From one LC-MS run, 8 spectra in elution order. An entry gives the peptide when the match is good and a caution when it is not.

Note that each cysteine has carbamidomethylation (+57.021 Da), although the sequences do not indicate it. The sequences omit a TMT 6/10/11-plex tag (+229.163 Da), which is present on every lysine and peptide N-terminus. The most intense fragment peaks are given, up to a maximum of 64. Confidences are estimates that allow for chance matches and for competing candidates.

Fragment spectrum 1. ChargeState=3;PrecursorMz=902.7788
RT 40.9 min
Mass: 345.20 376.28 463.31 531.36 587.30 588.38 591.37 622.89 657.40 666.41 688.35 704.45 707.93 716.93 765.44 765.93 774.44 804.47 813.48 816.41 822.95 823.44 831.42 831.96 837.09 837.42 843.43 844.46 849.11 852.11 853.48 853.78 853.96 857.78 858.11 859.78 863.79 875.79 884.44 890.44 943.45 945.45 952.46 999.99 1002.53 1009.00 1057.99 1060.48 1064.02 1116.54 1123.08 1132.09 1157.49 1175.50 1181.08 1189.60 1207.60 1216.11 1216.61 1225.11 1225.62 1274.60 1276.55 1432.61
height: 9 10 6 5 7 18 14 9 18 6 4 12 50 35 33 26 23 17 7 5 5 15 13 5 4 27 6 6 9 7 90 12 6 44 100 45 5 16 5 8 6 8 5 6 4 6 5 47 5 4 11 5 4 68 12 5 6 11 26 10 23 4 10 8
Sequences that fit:
* DNQTQEDDTSS[Phospho]NKIQSK via the M+1 peak, likely
* DNQTQEDDTS[Phospho]SNKIQSK via the M+1 peak, long shot
The site of the modification is ambiguous.
Protein: RNA helicase (PF3D7_0518500, A0A5K1K868)
Identified fragments (first sequence): 1175.50 (b8), 1060.48 (b7), 716.93 (y9-H3PO4++), 774.44 (y10-H3PO4++), 588.38 (y6++), 823.44 (y10++), 591.37 (y3), 704.45 (y4), 1181.08 (y16++), 1276.55 (b9), 376.28 (y1), 622.89 (y7-H3PO4++), 345.20 (b1), 945.45 (b6), 1432.61 (b11-H3PO4), 587.30 (b3), 666.41 (y8-H3PO4++), 463.31 (y2), 1009.00 (b14-H3PO4++), 816.41 (b5), 1132.09 (y16-H3PO4++), 952.46 (b13-H3PO4++), 531.36 (y5++), 1057.99 (b14++), 831.96 (y11-H3PO4++), 1157.49 (b8-H2O), 1116.54 (b16-H3PO4++), 688.35 (b4)

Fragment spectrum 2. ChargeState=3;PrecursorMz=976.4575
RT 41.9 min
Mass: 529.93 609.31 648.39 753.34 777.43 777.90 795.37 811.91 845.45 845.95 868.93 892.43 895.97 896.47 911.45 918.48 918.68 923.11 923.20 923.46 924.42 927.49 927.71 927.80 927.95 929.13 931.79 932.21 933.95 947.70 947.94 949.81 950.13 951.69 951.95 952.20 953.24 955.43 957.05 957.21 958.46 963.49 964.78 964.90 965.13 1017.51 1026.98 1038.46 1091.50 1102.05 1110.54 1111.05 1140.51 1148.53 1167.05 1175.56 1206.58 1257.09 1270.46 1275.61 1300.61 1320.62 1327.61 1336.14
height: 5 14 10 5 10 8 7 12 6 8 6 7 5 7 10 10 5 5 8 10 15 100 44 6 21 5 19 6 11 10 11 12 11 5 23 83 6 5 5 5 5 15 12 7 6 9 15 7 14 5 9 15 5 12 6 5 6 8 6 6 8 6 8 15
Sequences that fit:
* SYEGEENTGKS[Phospho]NEGEENTGK via the M+1 peak, very likely
Modifications: phosphorylation on S11
Bonds covered: 8 of 19
Protein: Pinin/SDK/MemA domain-containing protein, putative (PF3D7_1314700, Q8IEG8)
Identified fragments: 963.49 (y7), 924.42 (b6), 1111.05 (y17-H3PO4++ iso1), 609.31 (b3), 811.91 (b11-H3PO4++), 777.43 (y5), 648.39 (y4), 1017.51 (y15-H3PO4++), 1110.54 (y17-H3PO4++), 845.95 (y12-H3PO4++ iso1), 896.47 (y13-H3PO4++ iso1), 1038.46 (b7), 795.37 (b5), 845.45 (y12-H3PO4++), 1206.58 (y9), 868.93 (b12-H3PO4++), 1275.61 (y10-H3PO4), 895.97 (y13-H3PO4++)

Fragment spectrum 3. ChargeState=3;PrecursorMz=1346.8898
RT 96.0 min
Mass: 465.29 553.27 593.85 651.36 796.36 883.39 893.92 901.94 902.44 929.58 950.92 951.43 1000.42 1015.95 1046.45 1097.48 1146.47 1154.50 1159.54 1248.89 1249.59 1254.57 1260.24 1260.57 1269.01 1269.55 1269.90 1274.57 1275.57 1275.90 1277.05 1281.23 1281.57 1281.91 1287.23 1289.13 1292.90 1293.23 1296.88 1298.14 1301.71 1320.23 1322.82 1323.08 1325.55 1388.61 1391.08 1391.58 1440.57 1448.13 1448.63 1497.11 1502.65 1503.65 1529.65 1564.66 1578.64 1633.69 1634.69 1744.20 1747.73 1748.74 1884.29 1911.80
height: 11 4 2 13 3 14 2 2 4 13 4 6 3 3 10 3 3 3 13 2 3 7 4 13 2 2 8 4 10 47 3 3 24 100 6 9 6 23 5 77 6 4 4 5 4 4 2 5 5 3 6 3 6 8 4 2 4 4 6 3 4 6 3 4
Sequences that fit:
* NKIDQEDS[Phospho]TM[Oxidation]S[Phospho]DEYN[Deamidated]MNNDLYSNEYTNR, long shot
* NKIDQEDS[Phospho]TM[Oxidation]S[Phospho]DEYNMNNDLYSNEYTNR via the M+1 peak, long shot
* NKIDQEDST[Phospho]M[Oxidation]S[Phospho]DEYNMNNDLYSNEYTNR via the M+1 peak, long shot
* NKIDQEDS[Phospho]T[Phospho]M[Oxidation]SDEYNMNNDLYSNEYTNR via the M+1 peak, long shot
Protein: Uncharacterized protein (PF3D7_1241200, Q8I517)
Identified fragments (first sequence): 883.39 (y7), 651.36 (b7++), 929.58 (b4), 1159.54 (y9), 465.29 (b4++), 1046.45 (y8), 1503.65 (y12 iso1), 1301.71 (b7), 1502.65 (y12), 1634.69 (y13 iso1), 951.43 (b12-H3PO4++ iso1), 1391.58 (b19-H3PO4++), 1440.57 (b19++), 950.92 (b12-H3PO4++), 1388.61 (y11), 1325.55 (p-CH4SO+++), 1274.57 (y10), 1633.69 (y13), 1578.64 (b21++), 1529.65 (b21-H3PO4++), 553.27 (y4), 1154.50 (b15-H3PO4++), 1497.11 (b20++), 796.36 (y6), 1269.01 (b16++), 593.85 (b6++)

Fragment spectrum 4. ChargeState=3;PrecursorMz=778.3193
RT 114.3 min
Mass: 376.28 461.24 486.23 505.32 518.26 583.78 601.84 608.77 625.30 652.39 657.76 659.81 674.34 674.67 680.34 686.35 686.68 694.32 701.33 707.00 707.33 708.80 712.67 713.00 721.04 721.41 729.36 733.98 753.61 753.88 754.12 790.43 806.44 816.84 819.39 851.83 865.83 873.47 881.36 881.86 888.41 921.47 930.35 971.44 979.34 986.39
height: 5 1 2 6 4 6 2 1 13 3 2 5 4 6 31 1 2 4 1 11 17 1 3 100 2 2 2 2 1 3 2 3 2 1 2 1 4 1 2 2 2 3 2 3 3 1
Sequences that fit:
* LYYHDNMT[Phospho]S[Phospho]S[Phospho]FEK, near certain
Modifications: phosphorylation on T8, phosphorylation on S9 and phosphorylation on S10
Bonds covered: 9 of 12
Protein: Chorein N-terminal domain-containing protein (PF3D7_0522400, C0H4F8)
Identified fragments: 625.30 (b8-H3PO4++), 583.78 (b7++), 505.32 (y2), 376.28 (y1), 865.83 (b11-H3PO4++), 518.26 (b6++), 979.34 (b12++), 921.47 (b5), 652.39 (y3), 888.41 (y5-H3PO4), 721.41 (y4-H3PO4), 930.35 (b12-H3PO4++), 657.76 (y8-H3PO4++), 806.44 (b4), 819.39 (y4), 986.39 (y5), 461.24 (b5++), 708.80 (b9-H3PO4++)

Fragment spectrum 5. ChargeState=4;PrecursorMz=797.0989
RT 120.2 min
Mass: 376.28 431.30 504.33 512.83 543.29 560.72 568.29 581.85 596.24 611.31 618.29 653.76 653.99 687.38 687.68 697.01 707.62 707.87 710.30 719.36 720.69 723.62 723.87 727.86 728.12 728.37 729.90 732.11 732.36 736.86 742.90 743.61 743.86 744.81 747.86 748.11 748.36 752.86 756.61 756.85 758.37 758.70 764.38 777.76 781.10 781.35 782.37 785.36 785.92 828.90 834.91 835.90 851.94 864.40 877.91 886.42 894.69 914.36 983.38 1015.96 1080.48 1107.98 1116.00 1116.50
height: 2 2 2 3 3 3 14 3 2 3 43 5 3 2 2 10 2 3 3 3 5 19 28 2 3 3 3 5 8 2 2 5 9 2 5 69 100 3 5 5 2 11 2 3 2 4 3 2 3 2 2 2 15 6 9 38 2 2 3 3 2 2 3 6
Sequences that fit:
* SM[Oxidation]EY[Phospho]FHADIS[Phospho]QIS[Phospho]S[Phospho]YKQK, likely
* S[Phospho]M[Oxidation]EYFHADIS[Phospho]QIS[Phospho]S[Phospho]YKQK, long shot
The site of the modification is ambiguous.
Protein: Major facilitator superfamily domain-containing protein, putative (PF3D7_1203400, Q8I611)
Identified fragments (first sequence): 653.76 (b8++), 781.35 (p-CH4SO++++ iso1), 560.72 (b6++), 512.83 (y4++), 983.38 (b5), 710.30 (b9++), 781.10 (p-CH4SO++++), 744.81 (b10-H3PO4++), 727.86 (y7-NH3++), 834.91 (y9-H3PO4++), 596.24 (b7++), 504.33 (y2), 894.69 (b16+++), 914.36 (b12++), 431.30 (y3++), 376.28 (y1), 687.38 (y7-H3PO4++)

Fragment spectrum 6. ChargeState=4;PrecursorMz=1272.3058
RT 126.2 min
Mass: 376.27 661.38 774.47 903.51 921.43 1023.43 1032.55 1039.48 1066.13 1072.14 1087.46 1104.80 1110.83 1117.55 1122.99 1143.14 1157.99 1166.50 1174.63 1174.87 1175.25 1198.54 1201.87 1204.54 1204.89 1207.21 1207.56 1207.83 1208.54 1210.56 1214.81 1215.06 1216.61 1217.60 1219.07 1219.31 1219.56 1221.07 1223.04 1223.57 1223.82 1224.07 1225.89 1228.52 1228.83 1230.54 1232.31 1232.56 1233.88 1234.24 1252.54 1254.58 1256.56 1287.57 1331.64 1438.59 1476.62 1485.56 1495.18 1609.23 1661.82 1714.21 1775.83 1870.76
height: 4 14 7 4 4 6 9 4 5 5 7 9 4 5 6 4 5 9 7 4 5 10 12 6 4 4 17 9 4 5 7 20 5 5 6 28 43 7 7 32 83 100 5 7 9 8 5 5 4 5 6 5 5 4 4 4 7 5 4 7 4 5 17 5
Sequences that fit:
* DM[Oxidation]GLNNNIVDELSN[Deamidated]GTSHSTNDHLYLDNFNT[Phospho]S[Phospho]DEEIGNNK, toss-up
Identified fragments: 1775.83 (b14), 1207.56 (y18-H3PO4++), 661.38 (y4), 1032.55 (y7), 1230.54 (b21++), 774.47 (y5), 1252.54 (y30+++), 1117.55 (b8), 1216.61 (b9), 1870.76 (y13), 903.51 (y6), 1110.83 (b28+++), 1331.64 (b10), 376.27 (y1)

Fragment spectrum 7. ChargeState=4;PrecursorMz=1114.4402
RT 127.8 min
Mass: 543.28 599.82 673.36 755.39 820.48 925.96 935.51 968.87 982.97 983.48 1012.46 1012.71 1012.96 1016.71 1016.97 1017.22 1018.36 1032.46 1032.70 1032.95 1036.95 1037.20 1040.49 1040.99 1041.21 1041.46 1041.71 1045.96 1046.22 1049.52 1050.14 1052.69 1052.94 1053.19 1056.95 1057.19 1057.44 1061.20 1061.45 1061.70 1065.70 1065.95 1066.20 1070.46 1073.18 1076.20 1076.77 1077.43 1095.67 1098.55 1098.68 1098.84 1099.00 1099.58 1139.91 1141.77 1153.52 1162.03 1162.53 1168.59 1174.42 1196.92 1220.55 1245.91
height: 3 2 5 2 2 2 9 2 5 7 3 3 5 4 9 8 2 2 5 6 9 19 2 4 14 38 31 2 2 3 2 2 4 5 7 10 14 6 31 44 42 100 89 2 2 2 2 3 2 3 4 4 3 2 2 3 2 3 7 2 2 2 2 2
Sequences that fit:
* IINSYDYS[Phospho]S[Phospho]HNS[Phospho]S[Phospho]DNEDNNNNYFINTNEHNK, toss-up
* IINSYDY[Phospho]S[Phospho]S[Phospho]HNS[Phospho]SDNEDNNNNYFINTNEHNK, long shot
* IINSYDY[Phospho]S[Phospho]S[Phospho]HNSS[Phospho]DNEDNNNNYFINTNEHNK, long shot
* IINSYDY[Phospho]S[Phospho]SHNS[Phospho]S[Phospho]DNEDNNNNYFINTNEHNK, long shot
The site of the modification is ambiguous.
Identified fragments (first sequence): 935.51 (b6), 983.48 (y14++ iso1), 1162.53 (y17++ iso1), 982.97 (y14++), 673.36 (y9++), 1040.99 (y15++ iso1), 543.28 (y7++), 1162.03 (y17++), 1040.49 (y15++), 599.82 (y8++), 925.96 (y13++), 820.48 (b5), 1245.91 (b17++), 1153.52 (y17-NH3++), 1196.92 (b17-H3PO4++)

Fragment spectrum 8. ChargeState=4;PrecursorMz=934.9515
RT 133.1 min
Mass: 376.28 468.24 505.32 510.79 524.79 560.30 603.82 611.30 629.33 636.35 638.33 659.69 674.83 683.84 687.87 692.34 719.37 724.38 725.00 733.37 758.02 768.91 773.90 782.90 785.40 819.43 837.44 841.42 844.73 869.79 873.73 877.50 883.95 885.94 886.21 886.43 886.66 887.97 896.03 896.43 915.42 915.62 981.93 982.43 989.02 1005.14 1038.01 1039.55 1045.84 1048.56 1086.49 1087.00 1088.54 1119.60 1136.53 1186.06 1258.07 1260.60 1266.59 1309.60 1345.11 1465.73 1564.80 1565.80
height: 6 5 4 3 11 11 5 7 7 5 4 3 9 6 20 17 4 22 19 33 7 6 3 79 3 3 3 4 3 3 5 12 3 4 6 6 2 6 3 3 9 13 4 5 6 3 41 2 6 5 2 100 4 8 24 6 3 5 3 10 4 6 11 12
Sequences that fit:
* HEDIPNIASCVVPLS[Phospho]DES[Phospho]LKES[Phospho]LEK, very likely
Modifications: phosphorylation on S15, phosphorylation on S18 and phosphorylation on S22
Bonds covered: 14 of 24
Identified fragments: 1087.00 (y13++), 782.90 (b12++), 1038.01 (y13-H3PO4++), 733.37 (b11++), 1136.53 (y14++), 724.38 (b4), 725.00 (y13+++), 1565.80 (b12 iso1), 1564.80 (b12), 524.79 (b7++), 560.30 (b8++), 1309.60 (y17++), 674.83 (b10-H2O++), 1119.60 (b8), 758.02 (y14+++), 611.30 (b3), 376.28 (y1), 1465.73 (b11), 1186.06 (y15++), 683.84 (b10++), 887.97 (b14++), 1048.56 (b7), 982.43 (y11++ iso1), 603.82 (b9++), 1260.60 (y17-H3PO4++), 636.35 (y6++), 468.24 (b6++), 505.32 (y2), 981.93 (y11++), 1345.11 (y18++), 773.90 (b12-H2O++), 896.43 (y5-H2O), 1005.14 (y21+++), 785.40 (y4)

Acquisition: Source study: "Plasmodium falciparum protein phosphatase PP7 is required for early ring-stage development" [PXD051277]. Biological source: Plasmodium falciparum 3D7. Saponin-lysed schizont pellets, urea lysis, LysC/trypsin digestion, TMT10plex labelling and pooling, SMOAC (TiO2 then Fe-NTA) phosphopeptide enrichment, basic reversed-phase fractionation; Orbitrap Eclipse with HCD MS2 or SPS-MS3 acquisition. Recorded for this sample: strain: 3D7 DiCre PP7-HA:loxP; material: schizonts (saponin-lysed parasite pellet); medium: RPMI 1640 with Albumax II in human erythrocytes; extract: SMOAC phosphopeptide enrichment, basic reversed-phase fractionation; tmt channels: vehicle (DMSO) vs rapamycin-induced PP7 disruption, 5 each; fraction: fraction 4. Proteolytic enzyme: trypsin. MS2 spectra: CID, acquired on Orbitrap Eclipse.